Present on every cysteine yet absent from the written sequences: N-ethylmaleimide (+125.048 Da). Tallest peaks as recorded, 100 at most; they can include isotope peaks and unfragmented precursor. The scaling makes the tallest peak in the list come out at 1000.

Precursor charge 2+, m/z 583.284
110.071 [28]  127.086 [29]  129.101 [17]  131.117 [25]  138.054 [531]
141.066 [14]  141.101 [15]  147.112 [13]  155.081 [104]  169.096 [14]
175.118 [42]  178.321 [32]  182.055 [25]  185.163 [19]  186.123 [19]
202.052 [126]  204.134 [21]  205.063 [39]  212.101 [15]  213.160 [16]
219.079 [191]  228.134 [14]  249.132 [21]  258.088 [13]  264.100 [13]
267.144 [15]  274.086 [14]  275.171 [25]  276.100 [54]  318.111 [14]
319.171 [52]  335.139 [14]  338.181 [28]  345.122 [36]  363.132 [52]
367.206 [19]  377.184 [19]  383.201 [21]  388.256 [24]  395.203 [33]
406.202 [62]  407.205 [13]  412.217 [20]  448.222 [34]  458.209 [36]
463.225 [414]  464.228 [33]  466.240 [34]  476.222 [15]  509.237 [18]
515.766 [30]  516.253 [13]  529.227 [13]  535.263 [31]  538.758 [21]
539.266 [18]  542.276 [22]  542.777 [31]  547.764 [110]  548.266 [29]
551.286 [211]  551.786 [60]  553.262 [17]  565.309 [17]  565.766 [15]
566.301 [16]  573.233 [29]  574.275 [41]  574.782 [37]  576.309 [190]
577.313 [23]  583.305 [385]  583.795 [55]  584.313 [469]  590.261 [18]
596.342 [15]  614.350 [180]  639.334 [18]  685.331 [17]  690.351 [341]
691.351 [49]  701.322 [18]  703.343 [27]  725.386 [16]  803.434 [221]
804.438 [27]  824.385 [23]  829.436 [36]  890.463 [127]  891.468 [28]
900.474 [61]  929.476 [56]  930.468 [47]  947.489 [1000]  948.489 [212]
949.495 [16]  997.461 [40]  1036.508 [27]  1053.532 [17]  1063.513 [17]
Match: AM(+15.99)GSLNLGSGSR
Match confidence: 0.99
Modified residues: oxidation on M2
Matched intensity: 59%
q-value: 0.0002
Species: Rhodotorula toruloides
Fragment matches:
b2-CH4SO: 155.08
y1: 175.12
M(+15.99)G internal: 205.06
b3-CH4SO: 212.10
b2: 219.08
LN internal: 228.13
b3-H2O: 258.09
b3: 276.10
y3: 319.17
a4: 335.14
b4-H2O: 345.12
b4: 363.13
y4: 406.20
y4 13C: 407.21
b5-CH4SO: 412.22
b5-H2O: 458.21
y5: 463.23
y5 13C: 464.23
y11-CH4SO²⁺: 515.77
y11-H2O²⁺: 538.76
y11²⁺: 547.76
y11²⁺ 13C: 548.27
precursor-CH4SO²⁺: 551.29
precursor-CH4SO²⁺ 13C: 551.79
b6-NH3: 573.23
precursor-H2O²⁺: 574.28
y6: 576.31
y6 13C: 577.31
b6: 590.26
b7-H2O: 685.33
y7: 690.35
y7 13C: 691.35
b7: 703.34
y8: 803.43
y8 13C: 804.44
y9: 890.46
y9 13C: 891.47
y10-H2O: 929.48
y10-NH3: 930.47
y10: 947.49
y10 13C: 948.49
y10 13C2: 949.50

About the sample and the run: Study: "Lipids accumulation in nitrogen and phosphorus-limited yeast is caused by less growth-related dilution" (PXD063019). The study covers Yarrowia lipolytica and Rhodotorula toruloides. Conditions of this sample: strain: IFO0880; material: cells; method: label-free data-dependent acquisition, Orbitrap Fusion Lumos. The proteins underwent trypsin digestion. Fragmentation by HCD.